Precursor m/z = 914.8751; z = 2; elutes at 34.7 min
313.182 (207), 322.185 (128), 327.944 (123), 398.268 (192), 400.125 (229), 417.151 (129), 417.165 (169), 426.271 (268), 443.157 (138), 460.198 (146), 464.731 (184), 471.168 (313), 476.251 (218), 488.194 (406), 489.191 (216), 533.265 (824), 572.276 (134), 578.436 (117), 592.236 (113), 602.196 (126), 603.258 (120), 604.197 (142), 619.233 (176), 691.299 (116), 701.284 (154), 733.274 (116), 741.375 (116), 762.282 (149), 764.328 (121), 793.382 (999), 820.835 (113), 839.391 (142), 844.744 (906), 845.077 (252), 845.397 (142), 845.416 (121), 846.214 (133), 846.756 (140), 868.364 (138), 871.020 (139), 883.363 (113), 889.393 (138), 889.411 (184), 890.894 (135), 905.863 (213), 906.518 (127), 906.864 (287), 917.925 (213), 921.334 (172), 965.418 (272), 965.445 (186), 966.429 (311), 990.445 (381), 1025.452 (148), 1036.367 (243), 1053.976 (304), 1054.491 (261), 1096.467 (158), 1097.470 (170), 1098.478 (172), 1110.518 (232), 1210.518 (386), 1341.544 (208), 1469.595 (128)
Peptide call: [Carbamidomethyl]-MGGGGAMNMGDPYGSGGQK [leaning]
Precursor neutral mass: 1827.736 Da
Assignments:
313.182 207 unknown
322.185 128 unknown
327.944 123 unknown
398.268 192 unknown
400.125 229 unknown
417.151 129 b5
417.165 169 unknown
426.271 268 unknown
443.157 138 unknown
460.198 146 a6
464.731 184 unknown
471.168 313 unknown
476.251 218 y5
488.194 406 b6
489.191 216 unknown
533.265 824 y6
572.276 134 unknown
578.436 117 unknown
592.236 113 unknown
602.196 126 unknown
603.258 120 unknown
604.197 142 unknown
619.233 176 b7
691.299 116 unknown
701.284 154 unknown
733.274 116 b8
741.375 116 unknown
762.282 149 unknown
764.328 121 unknown
793.382 999 y8
820.835 113 y18++
839.391 142 unknown
844.744 906 unknown
845.077 252 unknown
845.397 142 unknown
845.416 121 unknown
846.214 133 unknown
846.756 140 unknown
868.364 138 unknown
871.020 139 unknown
883.363 113 unknown
889.393 138 unknown
889.411 184 unknown
890.894 135 unknown
905.863 213 parent-H2O++
906.518 127 unknown
906.864 287 unknown
917.925 213 unknown
921.334 172 b10
965.418 272 unknown
965.445 186 y10
966.429 311 unknown
990.445 381 unknown
1025.452 148 unknown
1036.367 243 b11
1053.976 304 unknown
1054.491 261 unknown
1096.467 158 y11
1097.470 170 y11 isotope
1098.478 172 y11 2nd isotope
1110.518 232 unknown
1210.518 386 y12
1341.544 208 y13
1469.595 128 y15

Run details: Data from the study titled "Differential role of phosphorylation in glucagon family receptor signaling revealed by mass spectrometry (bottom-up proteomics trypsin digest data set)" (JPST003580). Organism: Homo sapiens. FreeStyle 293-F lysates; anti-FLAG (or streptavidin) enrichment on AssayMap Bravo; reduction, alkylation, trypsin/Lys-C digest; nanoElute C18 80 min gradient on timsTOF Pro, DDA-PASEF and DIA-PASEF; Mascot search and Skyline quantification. Recorded for this sample: strain: FreeStyle 293-F; material: cells; treatment: biotinylated GCGR agonist; dose: 1 µM; time: 10 min. The digestion used trypsin.